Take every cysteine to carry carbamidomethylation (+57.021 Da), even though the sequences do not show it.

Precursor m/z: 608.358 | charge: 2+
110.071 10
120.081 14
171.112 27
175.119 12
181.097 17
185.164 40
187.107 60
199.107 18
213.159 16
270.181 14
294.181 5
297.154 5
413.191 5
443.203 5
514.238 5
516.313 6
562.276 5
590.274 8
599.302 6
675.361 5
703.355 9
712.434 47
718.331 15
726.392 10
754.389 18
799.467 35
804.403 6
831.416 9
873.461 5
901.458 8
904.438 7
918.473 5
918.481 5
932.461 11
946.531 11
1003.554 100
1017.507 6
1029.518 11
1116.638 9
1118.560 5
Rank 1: VLGFSPVIIDR, probability 0.99
Modified residues: none | Calculated mass: 1214.7023 Da | Observed mass: 1214.701 Da | Order not fixed by the main ion series: P6-V7, I8-D10
Marked peaks:
110.071 10 n/a
120.081 14 immonium F
171.112 27 internal LG
175.119 12 y(1)
181.097 17 n/a
185.164 40 a(2)
187.107 60 n/a
199.107 18 n/a
213.159 16 b(2)
270.181 14 b(3)
294.181 5 n/a
297.154 5 n/a
413.191 5 n/a
443.203 5 n/a
514.238 5 n/a
516.313 6 y(4)
562.276 5 n/a
590.274 8 n/a
599.302 6 n/a
675.361 5 n/a
703.355 9 n/a
712.434 47 y(6)
718.331 15 n/a
726.392 10 n/a
754.389 18 n/a
799.467 35 y(7)
804.403 6 n/a
831.416 9 n/a
873.461 5 n/a
901.458 8 n/a
904.438 7 n/a
918.473 5 n/a
918.481 5 n/a
932.461 11 n/a
946.531 11 y(8)
1003.554 100 y(9)
1017.507 6 n/a
1029.518 11 n/a
1116.638 9 y(10)
1118.560 5 n/a

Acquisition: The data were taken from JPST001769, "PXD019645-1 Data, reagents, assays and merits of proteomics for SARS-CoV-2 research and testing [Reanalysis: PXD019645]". Proteolysis: trypsin. The instrument used was Orbitrap Fusion Lumos.